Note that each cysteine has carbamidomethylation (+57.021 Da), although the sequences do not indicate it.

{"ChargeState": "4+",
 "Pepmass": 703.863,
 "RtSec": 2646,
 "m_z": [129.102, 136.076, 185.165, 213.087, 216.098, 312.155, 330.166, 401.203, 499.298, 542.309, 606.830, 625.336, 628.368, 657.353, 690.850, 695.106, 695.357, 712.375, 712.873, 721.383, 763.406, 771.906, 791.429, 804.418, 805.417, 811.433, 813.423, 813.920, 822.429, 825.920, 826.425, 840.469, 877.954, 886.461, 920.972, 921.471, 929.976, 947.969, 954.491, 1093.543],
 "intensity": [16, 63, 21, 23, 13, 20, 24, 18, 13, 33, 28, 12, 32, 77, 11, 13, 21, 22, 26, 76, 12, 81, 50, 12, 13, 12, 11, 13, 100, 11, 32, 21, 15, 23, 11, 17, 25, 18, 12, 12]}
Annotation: 136.076 -> immonium Y; 213.087 -> b2-H2O; 216.098 -> internal SQ; 312.155 -> b3-H2O; 330.166 -> b3; 401.203 -> b4; 499.298 -> y5; 542.309 -> y10^2; 606.830 -> y11^2; 628.368 -> b6; 657.353 -> y12^2; 712.375 -> y13-H2O^2; 712.873 -> y13-NH3^2; 721.383 -> y13^2; 771.906 -> y14^2; 791.429 -> b7; 813.423 -> y15-H2O^2; 813.920 -> y15-NH3^2; 822.429 -> y15^2; 840.469 -> y8; 877.954 -> y16-NH3^2; 886.461 -> y16^2; 920.972 -> y17-H2O^2; 921.471 -> y17-NH3^2; 929.976 -> y17^2; 954.491 -> b8
Top hit: (+42.01)-TSVAKVYYSQTTQTESRPLMGPGIR
Confidence: very strong
Elemental formula: C122H198N34O40S
Calculated monoisotopic mass: 2811.4225 Da
Intensity explained: 80%
Backbone bonds with an ion: 14 of 24
Neutral mass: 2811.423 Da
Residues the ladder does not order: T1-V3, K5-V6, S16-R17, P18-M20, G21-R25

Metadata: Source organism: Homo sapiens. The peptides result from digestion with trypsin. Dissociation method: HCD.